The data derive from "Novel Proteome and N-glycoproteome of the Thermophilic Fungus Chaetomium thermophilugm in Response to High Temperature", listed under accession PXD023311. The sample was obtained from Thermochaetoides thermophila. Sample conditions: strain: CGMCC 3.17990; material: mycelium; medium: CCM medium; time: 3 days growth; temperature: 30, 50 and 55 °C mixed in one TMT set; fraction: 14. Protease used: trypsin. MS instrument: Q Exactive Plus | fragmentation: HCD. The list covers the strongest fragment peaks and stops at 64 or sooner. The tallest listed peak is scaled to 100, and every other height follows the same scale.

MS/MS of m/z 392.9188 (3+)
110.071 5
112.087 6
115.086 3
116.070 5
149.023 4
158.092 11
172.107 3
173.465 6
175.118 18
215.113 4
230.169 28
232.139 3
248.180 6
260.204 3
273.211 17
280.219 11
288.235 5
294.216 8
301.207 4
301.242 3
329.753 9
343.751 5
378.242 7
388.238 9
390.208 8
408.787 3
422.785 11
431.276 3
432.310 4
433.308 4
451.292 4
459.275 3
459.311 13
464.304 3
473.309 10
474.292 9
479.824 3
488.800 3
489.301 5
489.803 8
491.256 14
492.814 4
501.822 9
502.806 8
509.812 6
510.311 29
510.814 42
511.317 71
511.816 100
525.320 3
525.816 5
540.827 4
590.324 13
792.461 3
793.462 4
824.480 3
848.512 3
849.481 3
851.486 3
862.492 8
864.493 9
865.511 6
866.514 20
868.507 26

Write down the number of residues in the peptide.
Peptide length = 7 residues.

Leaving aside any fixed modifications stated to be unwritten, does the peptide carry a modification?
Yes, the following: a TMT 6/10/11-plex tag on the N-terminus and a TMT 6/10/11-plex tag on K1.

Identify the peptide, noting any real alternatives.
1) [TMT6plex]-K[TMT6plex]VTGTGR 0.99

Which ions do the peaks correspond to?
175.12  y1
232.14  y2
390.21  y4
491.26  y5
590.32  y6
294.22  b1 2+
343.75  b2 2+
422.79  b4 2+
473.31  b5 2+
501.82  b6 2+
158.09  y1-NH3
215.11  y2-NH3
464.30  b5-H2O 2+
492.81  b6-H2O 2+
112.09  immonium R-NH3
230.17  intact tag

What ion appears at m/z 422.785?
Identity of m/z 422.785: b4 2+ - the first 4 residues (KVTG), charge 2+.